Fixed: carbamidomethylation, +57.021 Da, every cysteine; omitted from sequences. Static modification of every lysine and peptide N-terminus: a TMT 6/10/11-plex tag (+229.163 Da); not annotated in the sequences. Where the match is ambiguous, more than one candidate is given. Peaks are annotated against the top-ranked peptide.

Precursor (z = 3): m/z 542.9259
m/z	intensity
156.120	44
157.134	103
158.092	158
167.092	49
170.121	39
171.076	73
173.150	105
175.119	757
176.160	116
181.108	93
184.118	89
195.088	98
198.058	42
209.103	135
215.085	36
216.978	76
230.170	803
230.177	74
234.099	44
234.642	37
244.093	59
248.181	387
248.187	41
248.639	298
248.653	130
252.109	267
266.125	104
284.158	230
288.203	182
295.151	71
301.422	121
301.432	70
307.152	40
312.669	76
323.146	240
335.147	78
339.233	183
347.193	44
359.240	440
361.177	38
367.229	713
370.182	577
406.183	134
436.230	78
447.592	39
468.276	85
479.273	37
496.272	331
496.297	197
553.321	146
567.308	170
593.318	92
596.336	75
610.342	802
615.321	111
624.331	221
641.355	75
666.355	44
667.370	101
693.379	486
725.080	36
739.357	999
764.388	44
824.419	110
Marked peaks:
175.12  y1
288.20  y2
359.24  y3
496.30  y4
248.65  y4²⁺
553.32  y5
610.34  y6
367.23  b1
184.12  b1²⁺
496.27  b2
248.64  b2²⁺
567.31  b3
284.16  b3²⁺
624.33  b4
312.67  b4²⁺
739.36  b5
370.18  b5²⁺
158.09  y1-NH3
479.27  y4-NH3
593.32  y6-NH3
824.42  y8-CH4SO
361.18  b5-H2O²⁺
339.23  a1
468.28  a2
596.34  a4
167.09  internal-GH-CO
181.11  internal-HA-CO
195.09  internal-GH
209.10  internal-HA
244.09  internal-AGD
252.11  internal-GGH
266.13  internal-GHA
323.15  internal-GGHA
230.17  whole tag
Interpretation: HEAGDM(+15.99)MGGHAIR, about even, 60% / HEAGDMM(+15.99)GGHAIR, about even, 40%
Organism: Mus musculus

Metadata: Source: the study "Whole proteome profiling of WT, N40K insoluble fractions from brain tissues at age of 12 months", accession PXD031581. The sample derives from Mus musculus. The sample: run type: fraction series; material: hippocampus; time: 12 months of age; extract: RIPA-insoluble fraction (8 M urea, 2% SDS); tmt mix: wild type and N40K transgenic; fraction: 29. Digestion of the proteins employed trypsin. Run on Q Exactive HF, fragmented with HCD.